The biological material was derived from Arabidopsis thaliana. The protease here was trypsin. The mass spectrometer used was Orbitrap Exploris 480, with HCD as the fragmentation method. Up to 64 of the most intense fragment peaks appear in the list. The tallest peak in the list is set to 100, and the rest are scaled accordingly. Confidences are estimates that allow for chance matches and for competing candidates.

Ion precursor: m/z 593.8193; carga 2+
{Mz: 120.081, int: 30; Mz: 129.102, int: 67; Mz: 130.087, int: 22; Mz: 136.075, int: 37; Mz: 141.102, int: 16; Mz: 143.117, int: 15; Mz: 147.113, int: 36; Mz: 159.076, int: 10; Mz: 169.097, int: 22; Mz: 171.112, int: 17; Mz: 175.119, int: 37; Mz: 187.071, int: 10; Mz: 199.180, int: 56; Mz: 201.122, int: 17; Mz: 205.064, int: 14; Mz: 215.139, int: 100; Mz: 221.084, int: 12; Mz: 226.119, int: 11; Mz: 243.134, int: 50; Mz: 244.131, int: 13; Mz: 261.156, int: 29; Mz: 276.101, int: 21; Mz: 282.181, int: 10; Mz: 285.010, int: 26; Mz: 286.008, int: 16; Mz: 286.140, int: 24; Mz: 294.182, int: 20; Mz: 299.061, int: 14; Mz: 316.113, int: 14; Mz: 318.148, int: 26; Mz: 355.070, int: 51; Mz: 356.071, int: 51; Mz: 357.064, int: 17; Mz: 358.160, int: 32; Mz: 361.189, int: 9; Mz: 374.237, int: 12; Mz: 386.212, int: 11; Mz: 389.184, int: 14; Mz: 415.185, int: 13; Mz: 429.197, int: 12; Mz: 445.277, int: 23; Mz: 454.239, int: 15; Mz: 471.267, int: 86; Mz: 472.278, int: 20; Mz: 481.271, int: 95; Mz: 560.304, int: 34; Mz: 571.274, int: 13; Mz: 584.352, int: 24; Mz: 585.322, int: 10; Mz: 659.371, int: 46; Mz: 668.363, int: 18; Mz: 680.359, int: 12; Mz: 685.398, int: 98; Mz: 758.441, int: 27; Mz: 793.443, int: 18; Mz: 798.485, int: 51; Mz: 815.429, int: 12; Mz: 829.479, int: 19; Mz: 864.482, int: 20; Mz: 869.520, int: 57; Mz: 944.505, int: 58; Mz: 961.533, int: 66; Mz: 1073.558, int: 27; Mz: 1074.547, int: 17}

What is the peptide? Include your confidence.
1) IEDAVVDALNK 0.99

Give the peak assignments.
y1-H2O 129.102; y1-NH3 130.087; y1 147.113; a2 215.139; b2 243.134; y2-NH3 244.131; y2 261.156; int(DAV) 286.140; int(EDA) 316.113; b3 358.160; y3 374.237; int(EDAV) 415.185; b4 429.197; y4 445.277; y5 560.304; y6 659.371; y7 758.441; y8 829.479; y9 944.505
Another precursor seems to contribute: LGM(ox)ALTIPQAR, charge 2, m/z 593.83; its peaks: b2 171.112; y1 175.119; b3 318.148; b4 389.184; y4 471.267; y5 584.352; y6 685.398; y7 798.485; y8 869.520